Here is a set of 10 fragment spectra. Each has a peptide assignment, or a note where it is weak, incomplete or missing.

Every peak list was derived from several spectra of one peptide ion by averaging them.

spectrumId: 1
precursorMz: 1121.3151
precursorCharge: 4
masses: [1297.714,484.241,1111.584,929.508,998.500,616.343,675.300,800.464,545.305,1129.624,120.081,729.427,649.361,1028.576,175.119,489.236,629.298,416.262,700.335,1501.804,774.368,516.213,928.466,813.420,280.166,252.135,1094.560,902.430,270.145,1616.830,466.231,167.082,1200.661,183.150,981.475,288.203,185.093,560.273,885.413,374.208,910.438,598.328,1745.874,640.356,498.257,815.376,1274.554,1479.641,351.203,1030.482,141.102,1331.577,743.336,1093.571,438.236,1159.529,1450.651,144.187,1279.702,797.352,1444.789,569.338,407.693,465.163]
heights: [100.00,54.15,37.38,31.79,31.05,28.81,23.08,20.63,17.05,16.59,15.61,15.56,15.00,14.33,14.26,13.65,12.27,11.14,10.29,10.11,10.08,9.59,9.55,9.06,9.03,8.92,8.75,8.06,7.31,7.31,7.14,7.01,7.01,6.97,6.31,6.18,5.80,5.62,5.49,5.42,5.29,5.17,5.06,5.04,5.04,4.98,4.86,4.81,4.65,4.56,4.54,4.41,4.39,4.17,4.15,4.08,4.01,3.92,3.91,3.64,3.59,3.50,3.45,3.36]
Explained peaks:
y12: 1297.714
int. PSIAD: 484.241
b11: 1111.584
y8: 929.508
b10: 998.500
y5: 616.343
int. PLYDAD: 675.300
y7: 800.464
y4: 545.305
y10: 1129.624
Imm-F: 120.081
y6: 729.427
y12++: 649.361
y9: 1028.576
y1: 175.119
int. PLYD: 489.236
int. PASMEI: 629.298
y3: 416.262
b7: 700.335
y14: 1501.804
int. PASME: 516.213
y17-H2O++: 928.466
b8: 813.420
int. PAT-H2O: 252.135
b11-NH3: 1094.560
int. PAT: 270.145
y15: 1616.830
int. PS-H2O: 167.082
y11: 1200.661
b10-NH3: 981.475
y2: 288.203
int. PS: 185.093
int. PLYDA: 560.273
int. PLY: 374.208
b9-NH3: 910.438
y5-H2O: 598.328
y16: 1745.874
y12-H2O++: 640.356
int. PATVE: 498.257
b11-H2O: 1093.571
y12-H2O: 1279.702
y13: 1444.789
int. YDAD: 465.163
Sequence: IAPASMEINALPSIADIPLYDADVQQEDGFPATVEALAEQIR (probable, 90%)
Mods: none; Theoretical neutral mass: 4481.2312 Da; Stretches of unproven order: I1-E7, N9-A10, P12-Q26

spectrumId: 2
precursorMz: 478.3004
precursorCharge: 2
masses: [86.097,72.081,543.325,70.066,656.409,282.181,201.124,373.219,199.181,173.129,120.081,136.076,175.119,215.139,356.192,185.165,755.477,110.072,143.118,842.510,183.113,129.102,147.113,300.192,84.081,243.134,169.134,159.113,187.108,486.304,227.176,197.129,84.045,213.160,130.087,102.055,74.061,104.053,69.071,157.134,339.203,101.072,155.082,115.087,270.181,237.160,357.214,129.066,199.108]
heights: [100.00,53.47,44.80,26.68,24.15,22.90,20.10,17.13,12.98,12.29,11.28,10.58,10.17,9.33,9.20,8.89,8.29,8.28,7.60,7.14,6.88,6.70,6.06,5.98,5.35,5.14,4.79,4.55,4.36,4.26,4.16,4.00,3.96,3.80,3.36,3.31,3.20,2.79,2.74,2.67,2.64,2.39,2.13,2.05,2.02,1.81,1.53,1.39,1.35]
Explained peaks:
Imm-L/I: 86.097
Imm-V: 72.081
y5: 543.325
Imm-P: 70.066
y6: 656.409
b3-H2O: 282.181
b2: 201.124
y3: 373.219
a2: 173.129
y1: 175.119
y3-NH3: 356.192
int. VL-CO: 185.165
y7: 755.477
y8: 842.510
b2-H2O: 183.113
b3: 300.192
int. SV-CO: 159.113
int. SV: 187.108
y4: 486.304
int. VL: 213.160
Imm-T: 74.061
int. VLG: 270.181
int. SVLG: 357.214
int. PT: 199.108
Sequence: ISVLGIPTR (secure, 99%)
Mods: none; Theoretical neutral mass: 954.5862 Da; Stretches of unproven order: P7-T8

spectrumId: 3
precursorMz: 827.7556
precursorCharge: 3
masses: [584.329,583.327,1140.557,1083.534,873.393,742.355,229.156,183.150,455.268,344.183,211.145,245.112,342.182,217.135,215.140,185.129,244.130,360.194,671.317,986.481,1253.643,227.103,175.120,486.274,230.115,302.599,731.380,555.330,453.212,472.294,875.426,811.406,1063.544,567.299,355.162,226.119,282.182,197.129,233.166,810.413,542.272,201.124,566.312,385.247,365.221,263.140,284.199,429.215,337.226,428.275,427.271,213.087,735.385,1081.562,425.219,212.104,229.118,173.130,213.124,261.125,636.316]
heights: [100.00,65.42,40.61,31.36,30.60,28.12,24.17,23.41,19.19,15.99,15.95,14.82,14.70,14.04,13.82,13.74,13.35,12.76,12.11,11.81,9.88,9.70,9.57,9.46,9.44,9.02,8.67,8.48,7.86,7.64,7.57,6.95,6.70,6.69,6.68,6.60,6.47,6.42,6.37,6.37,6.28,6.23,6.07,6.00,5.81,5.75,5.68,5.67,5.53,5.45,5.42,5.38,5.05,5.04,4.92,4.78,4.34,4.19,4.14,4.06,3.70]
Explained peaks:
y10: 1140.557
y9: 1083.534
y7: 873.393
y6: 742.355
int. PLM: 342.182
b2: 185.129
y5: 671.317
y8: 986.481
y11: 1253.643
y1: 175.120
b10-H2O: 1063.544
y9++: 542.272
b4: 385.247
b3: 284.199
b10: 1081.562
Sequence: IAVTPTFTSYFIGPLMADFYAR (secure, 99%)
Mods: none; Theoretical neutral mass: 2480.2450 Da; Protein: HTH-type transcriptional regulator CynR (cynR, P27111); Species: Escherichia coli; Stretches of unproven order: I1-A2, P5-Y10, D18-A21

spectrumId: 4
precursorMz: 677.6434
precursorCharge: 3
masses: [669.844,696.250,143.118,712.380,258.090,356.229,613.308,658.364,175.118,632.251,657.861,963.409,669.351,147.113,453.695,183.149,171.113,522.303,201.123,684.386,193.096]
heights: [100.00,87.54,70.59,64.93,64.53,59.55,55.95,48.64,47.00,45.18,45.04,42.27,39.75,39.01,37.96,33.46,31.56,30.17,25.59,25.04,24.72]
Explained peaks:
y6: 696.250
b7: 712.380
b4: 356.229
b6: 613.308
y6-CH4SO: 632.251
y9: 963.409
y1: 147.113
y8++: 453.695
a7: 684.386
Sequence: KAGVPC[+57.0215]VPGSDGPLGDDM[+15.9949]DK (probable, 90%)
Mods: carbamidomethylation on C6 and oxidation on M18; Theoretical neutral mass: 2029.9085 Da; Protein: Biotin carboxylase (accC, P24182); Species: Escherichia coli; Stretches of unproven order: K1-V4, P5-C6, P8-D11, P13-L14, G15-D19

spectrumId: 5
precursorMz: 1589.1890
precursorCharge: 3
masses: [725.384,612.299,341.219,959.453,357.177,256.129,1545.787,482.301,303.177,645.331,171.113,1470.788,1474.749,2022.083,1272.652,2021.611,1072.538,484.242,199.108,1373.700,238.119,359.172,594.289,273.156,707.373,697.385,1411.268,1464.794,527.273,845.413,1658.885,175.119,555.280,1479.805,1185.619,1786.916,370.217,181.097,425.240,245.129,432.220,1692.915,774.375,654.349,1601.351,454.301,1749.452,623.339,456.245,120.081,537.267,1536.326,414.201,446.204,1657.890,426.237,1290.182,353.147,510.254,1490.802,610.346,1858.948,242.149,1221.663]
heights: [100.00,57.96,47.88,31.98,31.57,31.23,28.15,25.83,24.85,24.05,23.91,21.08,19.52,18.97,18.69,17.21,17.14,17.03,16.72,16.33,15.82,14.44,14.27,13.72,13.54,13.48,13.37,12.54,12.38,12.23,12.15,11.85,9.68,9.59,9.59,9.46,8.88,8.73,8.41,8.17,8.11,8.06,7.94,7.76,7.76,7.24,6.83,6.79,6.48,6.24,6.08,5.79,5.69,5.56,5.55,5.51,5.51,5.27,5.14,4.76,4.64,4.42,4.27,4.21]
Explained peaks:
b8: 725.384
b7: 612.299
int. LIN: 341.219
y8: 959.453
b4: 357.177
int. PTG: 256.129
y14: 1545.787
y2: 303.177
y5: 645.331
b2: 171.113
y29-NH3++: 1470.788
y13: 1474.749
y11: 1272.652
y9: 1072.538
int. PT: 199.108
y12: 1373.700
int. PTG-H2O: 238.119
int. PFN: 359.172
b7-H2O: 594.289
b8-H2O: 707.373
a8: 697.385
y7: 845.413
y15: 1658.885
y1: 175.119
b6: 555.280
y10: 1185.619
y17: 1786.916
int. PT-H2O: 181.097
int. PF: 245.129
y3: 432.220
y6: 774.375
Imm-F: 120.081
b6-H2O: 537.267
int. AENV: 414.201
int. PFNS: 446.204
b3: 242.149
Sequence: IGADPTGLPFNSVIALELHGGKPLSPLVNAGAIATTSLINAENVEQR (probable, 90%)
Mods: none; Theoretical neutral mass: 4764.5450 Da; Protein: Glutaminase 1 (glsA1, P77454); Species: Escherichia coli; Stretches of unproven order: I1-G2, P5-T6, P9-A30, G31-A32, N43-V44

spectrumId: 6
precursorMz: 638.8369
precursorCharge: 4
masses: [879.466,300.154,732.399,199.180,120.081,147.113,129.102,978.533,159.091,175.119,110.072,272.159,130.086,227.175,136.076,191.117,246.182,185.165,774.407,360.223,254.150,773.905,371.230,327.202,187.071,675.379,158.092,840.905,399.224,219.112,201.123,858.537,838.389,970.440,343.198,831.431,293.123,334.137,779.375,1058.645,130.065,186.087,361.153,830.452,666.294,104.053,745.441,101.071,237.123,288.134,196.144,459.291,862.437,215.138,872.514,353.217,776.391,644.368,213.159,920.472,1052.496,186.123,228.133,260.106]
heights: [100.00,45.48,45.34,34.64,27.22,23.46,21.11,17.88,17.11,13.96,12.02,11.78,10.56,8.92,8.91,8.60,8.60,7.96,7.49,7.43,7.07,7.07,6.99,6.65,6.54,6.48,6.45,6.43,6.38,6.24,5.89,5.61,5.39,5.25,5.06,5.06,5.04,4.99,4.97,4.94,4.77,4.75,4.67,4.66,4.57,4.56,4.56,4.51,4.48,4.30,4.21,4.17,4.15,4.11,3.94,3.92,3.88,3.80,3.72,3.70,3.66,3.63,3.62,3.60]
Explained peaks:
int. IN[+0.9840]A: 300.154
a2: 199.180
Imm-F: 120.081
y1: 147.113
y1-H2O: 129.102
Imm-W: 159.091
Imm-H: 110.072
y1-NH3: 130.086
b2: 227.175
y2: 246.182
y13++ M+1: 774.407
y3: 360.223
y13++: 773.905
y3-NH3: 343.198
y14++: 830.452
Imm-Q: 101.071
y4: 459.291
Sequence: IIN[+0.9840]ATNHQLPGDRESLFWVNVK (uncertain, 45%); or IINATN[+0.9840]HQLPGDRESLFWVNVK (uncertain, 45%)
Same sequence; the site is what is uncertain.

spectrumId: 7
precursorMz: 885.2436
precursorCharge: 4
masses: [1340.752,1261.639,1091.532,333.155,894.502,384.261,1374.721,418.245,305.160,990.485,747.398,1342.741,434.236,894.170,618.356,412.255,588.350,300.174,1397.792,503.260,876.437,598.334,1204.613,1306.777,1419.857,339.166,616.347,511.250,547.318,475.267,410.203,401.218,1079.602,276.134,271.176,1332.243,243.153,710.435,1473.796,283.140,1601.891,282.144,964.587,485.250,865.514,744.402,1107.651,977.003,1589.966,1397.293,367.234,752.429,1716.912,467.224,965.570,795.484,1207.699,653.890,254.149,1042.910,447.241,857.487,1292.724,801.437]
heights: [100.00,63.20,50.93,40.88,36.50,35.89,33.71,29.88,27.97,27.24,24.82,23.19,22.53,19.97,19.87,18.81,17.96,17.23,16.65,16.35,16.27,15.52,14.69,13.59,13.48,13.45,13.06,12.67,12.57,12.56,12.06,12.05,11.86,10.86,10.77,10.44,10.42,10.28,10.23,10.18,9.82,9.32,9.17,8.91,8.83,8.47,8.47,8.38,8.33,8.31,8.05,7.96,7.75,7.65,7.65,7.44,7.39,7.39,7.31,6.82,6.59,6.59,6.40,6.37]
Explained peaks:
y12: 1261.639
y10: 1091.532
int. GAGF: 333.155
y25+++: 894.502
a4: 384.261
y13: 1374.721
y9: 990.485
y7: 747.398
y4: 434.236
y6: 618.356
b4: 412.255
y26++: 1397.792
y8: 876.437
y11: 1204.613
y5: 547.318
int. AGF: 276.134
a3: 271.176
y25-H2O++: 1332.243
y14: 1473.796
y15: 1601.891
b3-NH3: 282.144
b8: 744.402
y16: 1716.912
y30+++: 1042.910
b9: 857.487
y24++: 1292.724
y15++: 801.437
Sequence: IQGIGAGFIPAN[+0.9840]LDLKLVDKVIGITNEEAISTAR (secure, 99%)
Mods: deamidation on N12; Theoretical neutral mass: 3536.9454 Da; Protein: Cysteine synthase A (cysK, P0ABK5); Species: Escherichia coli; Stretches of unproven order: I1-I4, G5-F8, A11-V18, S31-R34

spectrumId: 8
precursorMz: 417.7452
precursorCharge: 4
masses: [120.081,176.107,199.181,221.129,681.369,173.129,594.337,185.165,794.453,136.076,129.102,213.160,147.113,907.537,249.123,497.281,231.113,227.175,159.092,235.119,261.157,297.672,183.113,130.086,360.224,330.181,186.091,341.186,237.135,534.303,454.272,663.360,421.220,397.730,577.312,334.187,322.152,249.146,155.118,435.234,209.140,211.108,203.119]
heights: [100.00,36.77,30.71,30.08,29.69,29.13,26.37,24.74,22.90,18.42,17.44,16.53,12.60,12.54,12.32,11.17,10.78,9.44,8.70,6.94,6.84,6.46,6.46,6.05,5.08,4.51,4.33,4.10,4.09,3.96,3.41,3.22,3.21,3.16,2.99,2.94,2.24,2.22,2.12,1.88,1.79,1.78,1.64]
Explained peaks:
Imm-F: 120.081
int. LI-CO: 199.181
int. FT-CO: 221.129
y6: 681.369
y5: 594.337
int. VL-CO: 185.165
y7: 794.453
y1-H2O: 129.102
int. VL: 213.160
y1: 147.113
y8: 907.537
int. FT: 249.123
y4: 497.281
int. FT-H2O: 231.113
int. LI: 227.175
int. PH: 235.119
y2: 261.157
y5++: 297.672
y1-NH3: 130.086
y3: 360.224
y6++: 341.186
int. HV: 237.135
y8++: 454.272
y6-H2O: 663.360
int. SPHV: 421.220
y7++: 397.730
y5-NH3: 577.312
int. PHV: 334.187
int. SPH: 322.152
y4++: 249.146
int. ISPH: 435.234
int. HV-CO: 209.140
Sequence: KERFTVLISPHVNK (secure, 99%)
Mods: none; Theoretical neutral mass: 1666.9519 Da; Protein: Small ribosomal subunit protein uS10 (rpsJ, P0A7R5); Species: Escherichia coli; Stretches of unproven order: K1-V6

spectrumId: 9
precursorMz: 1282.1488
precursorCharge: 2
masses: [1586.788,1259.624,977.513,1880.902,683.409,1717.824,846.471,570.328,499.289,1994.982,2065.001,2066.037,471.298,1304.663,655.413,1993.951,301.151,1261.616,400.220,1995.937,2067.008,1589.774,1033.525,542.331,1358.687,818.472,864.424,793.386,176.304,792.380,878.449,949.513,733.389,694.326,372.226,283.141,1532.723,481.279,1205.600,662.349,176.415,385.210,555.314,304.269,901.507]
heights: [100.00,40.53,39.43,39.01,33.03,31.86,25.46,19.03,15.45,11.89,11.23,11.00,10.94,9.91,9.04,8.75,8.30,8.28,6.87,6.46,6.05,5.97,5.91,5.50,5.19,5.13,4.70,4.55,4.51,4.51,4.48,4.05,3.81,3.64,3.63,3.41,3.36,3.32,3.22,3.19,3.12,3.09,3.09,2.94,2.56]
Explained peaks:
y15: 1586.788
y12: 1259.624
b9: 977.513
y17: 1880.902
b7: 683.409
y16: 1717.824
b8: 846.471
b6: 570.328
b5: 499.289
y18 M+1: 1994.982
y19: 2065.001
y19 M+1: 2066.037
a5: 471.298
b12: 1304.663
a7: 655.413
y18: 1993.951
b3: 301.151
b4: 400.220
y19 M+2: 2067.008
y10: 1033.525
a6: 542.331
y13: 1358.687
a8: 818.472
y7 M+1: 793.386
y7: 792.380
a9: 949.513
a4: 372.226
b3-H2O: 283.141
b5-H2O: 481.279
b11: 1205.600
int. DVVA: 385.210
Sequence: KGDVVAIYMPMVPEAAVAMLAC[+57.0215]AR (probable, 90%)
Mods: carbamidomethylation on C22; Theoretical neutral mass: 2562.2831 Da; Protein: Acetyl-coenzyme A synthetase (acs, P27550); Species: Escherichia coli; Stretches of unproven order: K1-D3, P10-M11, P13-E14, A15-V17, A18-R24

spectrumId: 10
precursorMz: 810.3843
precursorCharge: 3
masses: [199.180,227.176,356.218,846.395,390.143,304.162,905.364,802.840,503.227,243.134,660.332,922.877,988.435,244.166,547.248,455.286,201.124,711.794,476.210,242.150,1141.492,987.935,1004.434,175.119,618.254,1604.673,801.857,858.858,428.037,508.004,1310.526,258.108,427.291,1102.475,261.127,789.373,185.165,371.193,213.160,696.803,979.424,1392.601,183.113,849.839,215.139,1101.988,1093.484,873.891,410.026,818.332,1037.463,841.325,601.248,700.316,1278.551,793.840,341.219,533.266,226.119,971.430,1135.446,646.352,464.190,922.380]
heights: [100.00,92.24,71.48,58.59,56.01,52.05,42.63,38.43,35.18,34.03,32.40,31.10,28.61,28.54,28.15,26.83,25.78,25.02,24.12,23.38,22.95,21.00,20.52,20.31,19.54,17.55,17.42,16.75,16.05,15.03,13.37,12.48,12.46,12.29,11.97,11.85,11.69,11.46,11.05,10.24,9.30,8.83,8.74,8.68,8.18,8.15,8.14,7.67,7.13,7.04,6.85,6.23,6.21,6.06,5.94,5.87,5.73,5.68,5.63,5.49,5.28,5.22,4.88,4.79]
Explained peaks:
a2: 199.180
b2: 227.176
b3: 356.218
y2: 390.143
y7: 905.364
y13++: 802.840
y3: 503.227
int. LE: 243.134
y15-NH3++: 922.877
y16++ M+1: 988.435
b4: 455.286
int. LQ: 242.150
y9: 1141.492
y16++: 987.935
y8: 1004.434
y4: 618.254
y13: 1604.673
int. QE: 258.108
a4: 427.291
y18++ M+1: 1102.475
int. VL-CO: 185.165
int. LQE: 371.193
int. VL: 213.160
y11++: 696.803
y16-NH3++: 979.424
y11: 1392.601
int. LE-CO: 215.139
y18++: 1101.988
y18-NH3++: 1093.484
y6: 818.332
y17++: 1037.463
int. PDNHH: 601.248
int. PDNHHV: 700.316
y10: 1278.551
y13-H2O++: 793.840
int. VLQ: 341.219
int. PDNH: 464.190
y15-H2O++: 922.380
Sequence: ILEVLQEPDNHHVSAEDLY[+79.9663]K (secure, 99%)
Mods: phosphorylation on Y19; Theoretical neutral mass: 2428.1312 Da; Protein: Ferric uptake regulation protein (fur, P0A9A9); Species: Escherichia coli; Stretches of unproven order: L5-E7, P8-D9, A15-E16, Y19-K20

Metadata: Sample origin: Escherichia coli. The technique used to fragment the peptides was HCD.